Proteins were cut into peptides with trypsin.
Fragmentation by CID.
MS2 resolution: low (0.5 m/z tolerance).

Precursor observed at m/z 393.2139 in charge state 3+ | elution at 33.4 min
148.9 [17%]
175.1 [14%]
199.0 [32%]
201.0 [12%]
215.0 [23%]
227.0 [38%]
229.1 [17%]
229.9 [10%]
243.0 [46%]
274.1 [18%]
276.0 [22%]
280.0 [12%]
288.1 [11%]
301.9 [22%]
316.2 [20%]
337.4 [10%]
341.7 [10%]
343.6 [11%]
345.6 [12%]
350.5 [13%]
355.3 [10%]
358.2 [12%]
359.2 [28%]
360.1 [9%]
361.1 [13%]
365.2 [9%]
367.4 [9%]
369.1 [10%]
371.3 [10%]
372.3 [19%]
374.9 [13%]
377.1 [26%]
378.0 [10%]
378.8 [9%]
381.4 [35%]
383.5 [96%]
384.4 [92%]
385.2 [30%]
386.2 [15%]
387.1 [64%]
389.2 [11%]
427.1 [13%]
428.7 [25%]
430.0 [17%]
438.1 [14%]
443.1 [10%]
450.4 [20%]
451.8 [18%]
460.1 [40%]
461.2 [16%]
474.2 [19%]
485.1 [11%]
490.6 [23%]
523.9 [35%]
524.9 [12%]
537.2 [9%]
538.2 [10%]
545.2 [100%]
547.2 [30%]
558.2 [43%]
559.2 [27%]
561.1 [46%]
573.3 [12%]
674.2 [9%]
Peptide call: MKEELSALTR, 0.98
Monoisotopic mass: 1176.6173 Da; Precursor mass error: +2.2 ppm; Matched intensity: 20%; Observed mass: 1176.620 Da; Order taken from the database: K2-L5, S6-L8
Annotated peaks: y1 at 175.1; y5++ at 274.1; y2 at 276.0; b5++ at 316.2; a3 at 361.1; precursor-H2O+++ at 387.1; y3 or b3 at 389.2; b8++ at 451.8; y4 or y8++ at 460.1; y9++ at 523.9; y5 at 547.2